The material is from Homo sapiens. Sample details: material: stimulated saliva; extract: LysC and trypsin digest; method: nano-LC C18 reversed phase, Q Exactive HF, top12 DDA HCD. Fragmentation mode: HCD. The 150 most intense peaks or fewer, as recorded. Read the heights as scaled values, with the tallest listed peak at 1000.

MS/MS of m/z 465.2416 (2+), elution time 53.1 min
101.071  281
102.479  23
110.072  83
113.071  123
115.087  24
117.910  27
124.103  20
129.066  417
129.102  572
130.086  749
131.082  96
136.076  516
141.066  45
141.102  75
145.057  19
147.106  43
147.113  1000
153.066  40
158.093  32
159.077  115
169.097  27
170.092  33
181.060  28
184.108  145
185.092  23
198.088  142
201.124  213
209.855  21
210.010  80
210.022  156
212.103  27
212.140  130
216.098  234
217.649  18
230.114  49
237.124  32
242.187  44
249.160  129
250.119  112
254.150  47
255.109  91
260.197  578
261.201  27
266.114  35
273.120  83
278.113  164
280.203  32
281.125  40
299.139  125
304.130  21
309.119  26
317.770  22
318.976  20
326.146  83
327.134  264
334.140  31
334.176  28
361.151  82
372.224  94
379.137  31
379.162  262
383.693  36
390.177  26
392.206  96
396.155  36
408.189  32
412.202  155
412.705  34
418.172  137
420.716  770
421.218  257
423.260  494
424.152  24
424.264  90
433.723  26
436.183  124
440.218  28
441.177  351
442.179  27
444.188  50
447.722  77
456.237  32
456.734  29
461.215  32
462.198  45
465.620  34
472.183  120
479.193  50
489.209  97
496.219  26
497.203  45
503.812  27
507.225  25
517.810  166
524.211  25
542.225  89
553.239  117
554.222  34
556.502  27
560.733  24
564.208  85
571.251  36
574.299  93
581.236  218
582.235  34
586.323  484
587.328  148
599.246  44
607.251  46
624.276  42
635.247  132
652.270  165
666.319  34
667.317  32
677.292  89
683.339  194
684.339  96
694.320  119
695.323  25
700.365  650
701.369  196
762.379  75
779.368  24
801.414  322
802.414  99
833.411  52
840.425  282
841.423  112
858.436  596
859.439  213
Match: AGTNYYIK, confident
Modifications: none
Theoretical neutral mass: 928.4654 Da
Share of listed intensity explained: 72%
Bonds covered: 7 of 7
Protein's organism: Homo sapiens
Stretches of unproven order: none
Assigned peaks: y1 147.11 | y2 260.20 | y3 423.26 | y4 586.32 | y5 700.37 | y6 801.41 | y7 858.44 | b2 129.07 | b3 230.11 | b5 507.23 | y1-H2O 129.10 | y1-NH3 130.09 | y2-H2O 242.19 | y5-NH3 683.34 | y6-H2O++ 392.21 | y7-H2O 840.43 | y7-H2O++ 420.72 | b3-H2O 212.10 | b4-H2O 326.15 | b4-NH3 327.13 | b5-H2O 489.21 | b6-H2O 652.27 | a2 101.07 | parent-H2O++ 456.24 | int(GT-CO) 131.08 | int(GT-H2O) 141.07 | int(GT) 159.08 | int(TN-H2O) 198.09 | int(TN) 216.10 | int(NY-CO) 250.12 | int(GTN-H2O) 255.11 | int(GTN) 273.12 | int(NY) 278.11 | int(TNY-H2O) 361.15 | int(TNY) 379.16 | int(GTNY) 436.18 | int(YYI) 440.22 | int(NYY) 441.18 | int(TNYY) 542.23 | Y immonium 136.08 | y2 M+1 261.20 | y7-H2O++ M+1 421.22 | y3 M+1 424.26 | int(NYY) M+1 442.18 | y4 M+1 587.33 | y5-NH3 M+1 684.34 | y5 M+1 701.37 | y6 M+1 802.41 | y7-H2O M+1 841.42 | y7 M+1 859.44